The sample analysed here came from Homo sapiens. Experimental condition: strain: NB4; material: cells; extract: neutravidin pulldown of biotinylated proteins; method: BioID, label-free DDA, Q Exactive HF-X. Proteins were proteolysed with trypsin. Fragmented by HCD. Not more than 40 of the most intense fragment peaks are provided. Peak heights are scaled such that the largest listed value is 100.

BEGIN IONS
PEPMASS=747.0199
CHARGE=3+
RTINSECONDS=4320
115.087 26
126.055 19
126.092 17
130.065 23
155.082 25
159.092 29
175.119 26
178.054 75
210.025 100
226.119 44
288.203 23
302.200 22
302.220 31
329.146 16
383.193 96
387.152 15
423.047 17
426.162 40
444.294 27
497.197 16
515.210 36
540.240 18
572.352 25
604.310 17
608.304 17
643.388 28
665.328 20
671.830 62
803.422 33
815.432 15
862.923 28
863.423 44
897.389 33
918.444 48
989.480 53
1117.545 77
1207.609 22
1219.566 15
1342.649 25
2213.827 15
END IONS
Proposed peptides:
- EAQDAPGLDPQGAADC[+57.0215]AQGVLR (near certain)
Molecular formula: C91H147N29O35S | Monoisotopic mass: 2238.0335 Da | Precursor mass error: +1.9 ppm | Matched intensity: 64% | Cleavages seen: 12 of 21 | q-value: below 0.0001 | Protein: Homeobox protein cut-like 1 (CUX1, P39880) | Location: 787-808 | Organism: Homo sapiens | Observed mass: 2238.038 Da | Order not fixed by the main ion series: E1-Q3, D4-A5, P6-D9, P10-Q11, G12-A13, G19-V20
Fragment assignments: {"internal PGLD": 383.19, "y11": 1117.55, "y13²⁺": 671.83, "y9": 989.48, "y8": 918.44, "y17²⁺ iso1": 863.42, "internal PQ": 226.12, "b4-H2O": 426.16, "b5": 515.21, "b9": 897.39, "y7": 803.42, "y17²⁺": 862.92, "y6": 643.39, "y4": 444.29, "y1": 175.12, "y13": 1342.65, "y5": 572.35, "internal PG": 155.08, "y2": 288.20, "internal PQGAAD": 540.24, "internal PGLDPQ": 608.30, "b3": 329.15, "b5-H2O": 497.20}